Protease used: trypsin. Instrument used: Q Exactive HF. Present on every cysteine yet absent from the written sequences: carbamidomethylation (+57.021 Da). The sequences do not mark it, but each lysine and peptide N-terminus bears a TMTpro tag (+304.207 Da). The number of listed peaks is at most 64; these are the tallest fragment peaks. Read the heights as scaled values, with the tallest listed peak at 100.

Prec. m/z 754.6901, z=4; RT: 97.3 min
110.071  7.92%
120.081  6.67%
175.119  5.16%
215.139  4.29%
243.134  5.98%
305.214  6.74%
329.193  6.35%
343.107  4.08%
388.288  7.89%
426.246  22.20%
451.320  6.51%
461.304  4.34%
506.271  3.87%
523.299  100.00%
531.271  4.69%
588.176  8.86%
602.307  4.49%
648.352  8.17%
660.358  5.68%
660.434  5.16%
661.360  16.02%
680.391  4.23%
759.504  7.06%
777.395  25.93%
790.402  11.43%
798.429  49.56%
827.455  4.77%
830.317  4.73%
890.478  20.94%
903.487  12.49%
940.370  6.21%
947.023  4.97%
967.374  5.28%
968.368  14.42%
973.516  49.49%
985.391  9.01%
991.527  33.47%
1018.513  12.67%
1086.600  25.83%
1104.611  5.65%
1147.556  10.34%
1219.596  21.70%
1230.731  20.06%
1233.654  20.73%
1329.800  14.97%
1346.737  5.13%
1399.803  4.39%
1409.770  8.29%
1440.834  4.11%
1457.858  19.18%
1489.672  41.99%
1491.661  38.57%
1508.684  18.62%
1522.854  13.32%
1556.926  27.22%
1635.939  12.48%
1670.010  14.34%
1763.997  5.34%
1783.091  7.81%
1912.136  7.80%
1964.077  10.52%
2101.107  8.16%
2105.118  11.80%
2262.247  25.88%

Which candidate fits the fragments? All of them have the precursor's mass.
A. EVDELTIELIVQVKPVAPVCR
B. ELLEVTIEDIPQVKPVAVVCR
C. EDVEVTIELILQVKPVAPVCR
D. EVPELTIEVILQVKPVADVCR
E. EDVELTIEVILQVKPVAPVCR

The peptide is EVDELTIELIVQVKPVAPVCR (A). b and y ion matches: 18 for A, 5 for B, 9 for C, 1 for D and 15 for E.

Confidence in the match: 0.99
Peaks accounted for: y1 = 175.119; internal-LT = 215.139; internal-EL = 243.134; intact tag = 305.214; y4 = 531.271; y5 = 602.307; b3 = 648.352; internal-QVK = 660.434; internal-VQVK = 759.504; b4 = 777.395; y7 = 798.429; b5 = 890.478; b6-H2O = 973.516; b6 = 991.527; b7-H2O = 1086.600; b7 = 1104.611; y8 = 1230.731; b8 = 1233.654; y9 = 1329.800; b9 = 1346.737; y10-NH3 = 1440.834; y10 = 1457.858; y11 = 1556.926; y12 = 1670.010; y13 = 1783.091; y14 = 1912.136